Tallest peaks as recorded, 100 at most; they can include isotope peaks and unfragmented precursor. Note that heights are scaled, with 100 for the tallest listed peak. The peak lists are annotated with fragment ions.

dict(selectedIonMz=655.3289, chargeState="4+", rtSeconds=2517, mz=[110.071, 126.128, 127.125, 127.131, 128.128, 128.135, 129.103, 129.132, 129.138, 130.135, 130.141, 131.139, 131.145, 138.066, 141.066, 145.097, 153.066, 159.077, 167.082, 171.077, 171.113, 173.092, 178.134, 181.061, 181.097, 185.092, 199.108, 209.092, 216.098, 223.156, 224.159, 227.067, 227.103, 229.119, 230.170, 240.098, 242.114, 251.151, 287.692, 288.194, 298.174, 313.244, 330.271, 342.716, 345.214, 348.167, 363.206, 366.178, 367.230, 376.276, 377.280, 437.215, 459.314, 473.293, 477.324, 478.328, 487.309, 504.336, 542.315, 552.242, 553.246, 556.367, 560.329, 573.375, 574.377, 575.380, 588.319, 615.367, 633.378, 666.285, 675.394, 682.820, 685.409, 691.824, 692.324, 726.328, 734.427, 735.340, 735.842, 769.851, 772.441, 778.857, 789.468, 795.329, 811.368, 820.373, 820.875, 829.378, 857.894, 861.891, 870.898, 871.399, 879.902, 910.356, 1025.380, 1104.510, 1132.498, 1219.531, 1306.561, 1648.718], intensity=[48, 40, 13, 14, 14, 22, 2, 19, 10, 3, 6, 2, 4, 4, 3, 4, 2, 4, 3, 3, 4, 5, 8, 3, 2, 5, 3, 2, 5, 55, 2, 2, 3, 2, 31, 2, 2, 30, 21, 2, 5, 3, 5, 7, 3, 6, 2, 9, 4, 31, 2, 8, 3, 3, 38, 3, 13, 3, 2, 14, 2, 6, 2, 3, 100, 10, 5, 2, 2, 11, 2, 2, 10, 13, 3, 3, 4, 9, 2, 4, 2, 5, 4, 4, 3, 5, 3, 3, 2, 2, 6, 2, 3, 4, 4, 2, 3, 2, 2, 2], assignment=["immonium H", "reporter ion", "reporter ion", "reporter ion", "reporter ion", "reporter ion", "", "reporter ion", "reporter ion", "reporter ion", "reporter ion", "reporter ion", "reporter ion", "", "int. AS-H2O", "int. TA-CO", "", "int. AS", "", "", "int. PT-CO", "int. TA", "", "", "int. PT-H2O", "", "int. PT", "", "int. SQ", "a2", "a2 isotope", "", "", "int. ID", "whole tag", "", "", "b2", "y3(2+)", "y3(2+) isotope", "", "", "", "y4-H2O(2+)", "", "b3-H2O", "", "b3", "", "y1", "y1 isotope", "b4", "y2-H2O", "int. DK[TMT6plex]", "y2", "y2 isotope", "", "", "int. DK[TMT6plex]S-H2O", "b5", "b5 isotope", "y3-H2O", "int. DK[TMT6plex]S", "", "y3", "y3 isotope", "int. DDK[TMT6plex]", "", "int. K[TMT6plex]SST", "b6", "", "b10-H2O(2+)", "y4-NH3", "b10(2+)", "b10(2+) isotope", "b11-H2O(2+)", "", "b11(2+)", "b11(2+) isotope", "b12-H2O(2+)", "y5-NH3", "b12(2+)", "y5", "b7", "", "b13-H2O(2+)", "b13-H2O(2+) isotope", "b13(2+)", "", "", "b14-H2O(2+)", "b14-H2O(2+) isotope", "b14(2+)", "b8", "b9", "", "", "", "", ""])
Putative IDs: {"HIDADNEDDK[TMT6plex]SSTTASQPTK[TMT6plex]": "99%"}
Mods: a TMT 6/10/11-plex tag on K10 and a TMT 6/10/11-plex tag on K20; Chemical formula: C102[13C]8H178N28[15N]2O43; Theoretical neutral mass: 2617.2873 Da; Precursor error: -0.3 ppm; Cleavages seen: 17 of 19; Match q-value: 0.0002; Source protein: Uncharacterized protein CG4951 (CG4951, A1A708); Organism: Drosophila melanogaster; Measured neutral mass: 2617.286 Da

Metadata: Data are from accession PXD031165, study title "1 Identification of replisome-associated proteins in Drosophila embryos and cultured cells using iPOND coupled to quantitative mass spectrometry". In terms of species, the sample is from Drosophila melanogaster. Conditions of this sample: extract: iPOND streptavidin pull-down of EdU-labelled nascent chromatin; multiplexed conditions: EdU pulse and thymidine chase replicates. Peptides were generated by digestion with trypsin. Dissociation method: HCD.